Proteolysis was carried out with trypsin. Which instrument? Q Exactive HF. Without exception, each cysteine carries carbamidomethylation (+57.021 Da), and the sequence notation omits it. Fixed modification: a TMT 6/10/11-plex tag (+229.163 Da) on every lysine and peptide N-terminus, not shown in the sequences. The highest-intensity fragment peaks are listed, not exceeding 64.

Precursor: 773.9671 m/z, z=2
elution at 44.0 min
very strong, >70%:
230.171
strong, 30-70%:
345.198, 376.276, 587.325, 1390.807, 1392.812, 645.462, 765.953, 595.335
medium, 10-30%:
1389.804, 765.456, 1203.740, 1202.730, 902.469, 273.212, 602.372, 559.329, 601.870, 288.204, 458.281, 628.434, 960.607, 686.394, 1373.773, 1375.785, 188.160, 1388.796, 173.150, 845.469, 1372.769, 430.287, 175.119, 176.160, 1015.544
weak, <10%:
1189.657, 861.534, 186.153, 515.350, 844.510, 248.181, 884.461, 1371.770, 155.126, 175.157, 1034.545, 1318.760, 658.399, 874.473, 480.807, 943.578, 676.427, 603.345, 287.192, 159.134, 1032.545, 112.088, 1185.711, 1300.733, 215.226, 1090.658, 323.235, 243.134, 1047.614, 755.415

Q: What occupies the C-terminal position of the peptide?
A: K, lysine.

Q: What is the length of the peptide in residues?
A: Peptide length = 9 residues.

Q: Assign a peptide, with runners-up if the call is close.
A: DLEVSEIRK
Posterior probability: 99%
Close rivals: none close

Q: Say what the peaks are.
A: 112.088 -> immonium R-NH3, 230.171 -> intact tag, 243.134 -> int(LE), 345.198 -> b1+, 376.276 -> y1+, 430.287 -> a2+, 458.281 -> b2+, 480.807 -> y6++, 515.350 -> y2-NH3+, 559.329 -> a3+, 587.325 -> b3+, 601.870 -> y8++, 602.372 -> y8++ isotope, 628.434 -> y3-NH3+, 645.462 -> y3+, 658.399 -> a4+, 686.394 -> b4+, 755.415 -> b5-H2O+, 765.456 -> parent-NH3++, 765.953 -> parent-NH3++ isotope, 844.510 -> y5-NH3+, 861.534 -> y5+, 874.473 -> a6+, 884.461 -> b6-H2O+, 902.469 -> b6+, 943.578 -> y6-NH3+, 960.607 -> y6+, 1015.544 -> b7+, 1185.711 -> y8-NH3+, 1202.730 -> y8+, 1203.740 -> y8+ isotope